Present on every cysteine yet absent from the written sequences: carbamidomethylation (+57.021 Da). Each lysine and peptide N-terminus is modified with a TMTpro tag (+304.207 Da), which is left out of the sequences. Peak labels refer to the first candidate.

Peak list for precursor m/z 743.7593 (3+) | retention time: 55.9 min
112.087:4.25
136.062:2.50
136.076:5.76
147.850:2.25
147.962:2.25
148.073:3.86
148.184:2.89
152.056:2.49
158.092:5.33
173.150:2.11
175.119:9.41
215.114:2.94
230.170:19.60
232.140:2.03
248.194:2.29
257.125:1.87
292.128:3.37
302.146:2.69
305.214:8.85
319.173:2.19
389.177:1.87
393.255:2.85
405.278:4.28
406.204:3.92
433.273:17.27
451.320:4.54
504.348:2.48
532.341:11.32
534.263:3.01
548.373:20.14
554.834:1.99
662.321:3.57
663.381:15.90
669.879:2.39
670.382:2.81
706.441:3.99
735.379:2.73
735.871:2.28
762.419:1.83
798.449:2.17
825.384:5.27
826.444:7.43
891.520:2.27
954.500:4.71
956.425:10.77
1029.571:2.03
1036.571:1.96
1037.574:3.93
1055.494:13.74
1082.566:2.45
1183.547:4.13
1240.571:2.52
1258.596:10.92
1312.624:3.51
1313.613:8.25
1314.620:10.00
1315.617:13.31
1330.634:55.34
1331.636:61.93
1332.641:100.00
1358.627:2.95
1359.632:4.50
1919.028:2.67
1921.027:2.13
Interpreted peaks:
y1	451.320
y2	548.373
y4	706.441
y6	891.520
b5 2+	554.834
b7 2+	669.879
b9 2+	762.419
cleaved tag	305.214
b7 2+ isotope	670.382
Match: GKAENTEGQGTPK
Estimated probability: 0.90
Chemical formula: C77[13C]21H164N20[15N]6O31
Calculated monoisotopic mass: 2228.2582 Da
Explained intensity: 9%
Backbone bonds with an ion: 5 of 12
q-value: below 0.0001
Source protein: DnaJ homolog subfamily C member 17 (DNAJC17, Q9NVM6)
Location: 160-172
Organism: Homo sapiens
Precursor neutral mass: 2228.256 Da
Order taken from the database: G1-N5, T6-E7, G8-Q9, G10-T11
Probable co-eluting peptide: QVMYQQSSGR [z=2] - y1 175.119, y2 232.140, y3 319.173, y4 406.204, b2 532.341, y5 534.263, y6 662.321, b3 663.381, y7 825.384, b4 826.444, b5 954.500, y8 956.425, y9 1055.494, b6 1082.566

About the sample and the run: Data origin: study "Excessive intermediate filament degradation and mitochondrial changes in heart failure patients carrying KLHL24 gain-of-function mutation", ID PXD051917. The specimen is from Homo sapiens. The protein sample was treated with trypsin for digestion. Fragment spectra were generated by HCD and measured on Orbitrap Exploris 480.